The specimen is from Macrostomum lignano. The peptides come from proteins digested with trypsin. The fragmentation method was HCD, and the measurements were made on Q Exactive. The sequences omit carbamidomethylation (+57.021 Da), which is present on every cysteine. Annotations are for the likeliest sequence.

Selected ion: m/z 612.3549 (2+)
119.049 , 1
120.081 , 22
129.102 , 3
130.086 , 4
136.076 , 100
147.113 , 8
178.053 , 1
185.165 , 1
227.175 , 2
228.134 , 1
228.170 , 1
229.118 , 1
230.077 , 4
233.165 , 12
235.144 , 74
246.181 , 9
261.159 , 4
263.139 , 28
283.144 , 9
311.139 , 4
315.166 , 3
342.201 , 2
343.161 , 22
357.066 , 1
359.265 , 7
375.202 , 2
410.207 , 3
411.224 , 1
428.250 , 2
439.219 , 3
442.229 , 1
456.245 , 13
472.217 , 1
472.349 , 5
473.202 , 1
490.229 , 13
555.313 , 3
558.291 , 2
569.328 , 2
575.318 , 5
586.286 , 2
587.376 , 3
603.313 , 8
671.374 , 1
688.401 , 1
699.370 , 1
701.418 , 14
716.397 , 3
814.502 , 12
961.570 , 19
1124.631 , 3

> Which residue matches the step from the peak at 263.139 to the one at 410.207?
The gap equals 147.068 and corresponds to phenylalanine (F), which has a residue mass of 147.068.

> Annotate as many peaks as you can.
147.113 -> y1, 246.181 -> y2, 359.265 -> y3, 472.349 -> y4, 587.376 -> y5, 701.418 -> y6, 814.502 -> y7, 961.570 -> y8, 1124.631 -> y9, 263.139 -> b2, 410.207 -> b3, 129.102 -> y1-H2O, 130.086 -> y1-NH3, 228.170 -> y2-H2O, 235.144 -> a2, 227.175 -> internal-LI, 228.134 -> internal-IN, 229.118 -> internal-DL, 230.077 -> internal-ND, 233.165 -> internal-FI-CO, 261.159 -> internal-FI, 283.144 -> internal-YF-CO, 311.139 -> internal-YF, 342.201 -> internal-DLI, 343.161 -> internal-IND, 375.202 -> internal-FIN, 456.245 -> internal-INDL, 490.229 -> internal-FIND, 120.081 -> immonium F, 136.076 -> immonium Y

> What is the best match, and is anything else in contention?
VYFINDLIVK
Probability correct: 99%